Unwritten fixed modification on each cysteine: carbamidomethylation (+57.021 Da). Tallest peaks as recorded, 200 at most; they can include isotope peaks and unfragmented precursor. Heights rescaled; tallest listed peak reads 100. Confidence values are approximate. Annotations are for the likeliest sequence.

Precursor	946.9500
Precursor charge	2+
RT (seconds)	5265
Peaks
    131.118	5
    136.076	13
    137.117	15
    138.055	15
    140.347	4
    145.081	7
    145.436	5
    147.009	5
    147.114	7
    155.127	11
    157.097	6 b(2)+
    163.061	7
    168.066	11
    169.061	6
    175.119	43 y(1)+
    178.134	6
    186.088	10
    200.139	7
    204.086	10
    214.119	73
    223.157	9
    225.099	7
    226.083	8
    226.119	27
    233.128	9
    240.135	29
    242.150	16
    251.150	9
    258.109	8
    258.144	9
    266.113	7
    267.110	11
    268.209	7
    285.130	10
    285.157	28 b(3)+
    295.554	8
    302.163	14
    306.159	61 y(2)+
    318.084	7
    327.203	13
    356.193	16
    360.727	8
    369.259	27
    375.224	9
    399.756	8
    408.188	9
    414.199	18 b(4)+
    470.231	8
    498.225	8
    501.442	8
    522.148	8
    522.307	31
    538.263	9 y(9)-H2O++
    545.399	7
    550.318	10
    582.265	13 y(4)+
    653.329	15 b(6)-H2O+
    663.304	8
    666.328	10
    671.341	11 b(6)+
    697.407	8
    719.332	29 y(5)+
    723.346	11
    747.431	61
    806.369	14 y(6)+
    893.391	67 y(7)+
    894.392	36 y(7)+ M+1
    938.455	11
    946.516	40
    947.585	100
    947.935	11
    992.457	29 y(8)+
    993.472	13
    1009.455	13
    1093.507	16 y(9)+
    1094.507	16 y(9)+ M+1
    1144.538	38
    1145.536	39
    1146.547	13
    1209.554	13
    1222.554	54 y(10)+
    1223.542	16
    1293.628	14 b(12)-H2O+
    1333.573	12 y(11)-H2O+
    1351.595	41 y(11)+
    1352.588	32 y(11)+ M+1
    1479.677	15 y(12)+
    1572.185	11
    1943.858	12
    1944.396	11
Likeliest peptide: VGQEKEETVSSHFEMR
Probability: 99%
Alternative assignments: -
Molecular formula: C79H125N23O29S
Share of listed intensity explained: 36%
Bonds covered: 13 of 15
Protein match: Golgin subfamily A member 4 (GOLGA4, Q13439)
Residues: 1755-1770
Organism: Homo sapiens
Measured neutral mass: 1891.885 Da
Order not shown by the fragments: V1-G2, F13-E14

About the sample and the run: Source organism: Homo sapiens. Recorded for this sample: material: eutopic endometrial stromal cells; clinical group: control (no endometriosis); method: SILAC spike-in standard, Q Exactive LC-MS/MS. The digesting enzyme was trypsin. The fragmentation method was HCD.